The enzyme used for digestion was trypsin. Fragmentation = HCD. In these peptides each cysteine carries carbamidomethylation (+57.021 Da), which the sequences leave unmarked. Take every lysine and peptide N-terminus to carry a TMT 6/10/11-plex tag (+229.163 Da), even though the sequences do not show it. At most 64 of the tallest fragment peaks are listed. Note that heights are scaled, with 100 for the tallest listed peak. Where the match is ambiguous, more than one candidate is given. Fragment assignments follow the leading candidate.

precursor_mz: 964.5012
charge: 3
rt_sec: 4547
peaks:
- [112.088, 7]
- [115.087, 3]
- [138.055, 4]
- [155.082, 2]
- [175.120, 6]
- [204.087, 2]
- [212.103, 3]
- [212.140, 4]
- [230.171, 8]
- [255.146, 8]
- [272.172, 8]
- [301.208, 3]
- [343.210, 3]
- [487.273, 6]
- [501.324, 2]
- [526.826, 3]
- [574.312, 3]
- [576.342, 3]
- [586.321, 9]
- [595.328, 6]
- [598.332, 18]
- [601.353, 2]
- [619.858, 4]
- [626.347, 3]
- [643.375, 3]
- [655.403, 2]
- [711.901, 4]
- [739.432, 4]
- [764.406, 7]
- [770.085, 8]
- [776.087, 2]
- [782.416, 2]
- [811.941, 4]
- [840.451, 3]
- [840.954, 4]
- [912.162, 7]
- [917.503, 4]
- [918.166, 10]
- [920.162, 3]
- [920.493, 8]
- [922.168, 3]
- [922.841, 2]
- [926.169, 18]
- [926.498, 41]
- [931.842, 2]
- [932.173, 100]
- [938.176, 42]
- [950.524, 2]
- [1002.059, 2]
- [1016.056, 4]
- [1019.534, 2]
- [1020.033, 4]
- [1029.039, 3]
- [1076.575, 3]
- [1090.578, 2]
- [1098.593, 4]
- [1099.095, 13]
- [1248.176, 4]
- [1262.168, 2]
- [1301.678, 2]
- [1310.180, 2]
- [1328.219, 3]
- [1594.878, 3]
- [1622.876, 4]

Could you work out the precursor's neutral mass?
2890.482 Da; that is (m/z − 1.00728) times 3.

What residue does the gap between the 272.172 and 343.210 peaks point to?
For a gap of 71.038, the match is alanine (A), with residue mass 71.037.

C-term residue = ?
Arginine, i.e. R.

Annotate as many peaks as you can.
y1 +R (175.120) | y2 +P (272.172) | y3 +A (343.210) | y6 +PGT (598.332) | b1 +A (301.208) | b3 +AD (487.273) | b4 +R (643.375) | b9(2+) (576.342) | b10(2+) +S (619.858) | b12(2+) +PS (711.901) | b14 +AE (1622.876) | b14(2+) (811.941) | b15(2+) +G (840.451) | y2-17 (255.146) | y8-98 (764.406) | y12-98(2+) (586.321) | y21-98(2+) (1019.534) | b4-17 (626.347) | b5-17 (739.432) | b7-17 (950.524) | b20-98(2+) (1098.593) | a14 (1594.878) | parent-98(3+) (931.842) | imm R-17 (112.088) | cleaved tag (230.171) | b15(2+)+i (840.954) | y21-98(2+)+i (1020.033)

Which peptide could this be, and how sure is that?
AADRLPNLASPSAEGPPRPS[+79.9663]PGTAPR [near certain, 99%]

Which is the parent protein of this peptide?
Target of Myb1 membrane trafficking protein (Tom1, O88746), residues 453 to 478.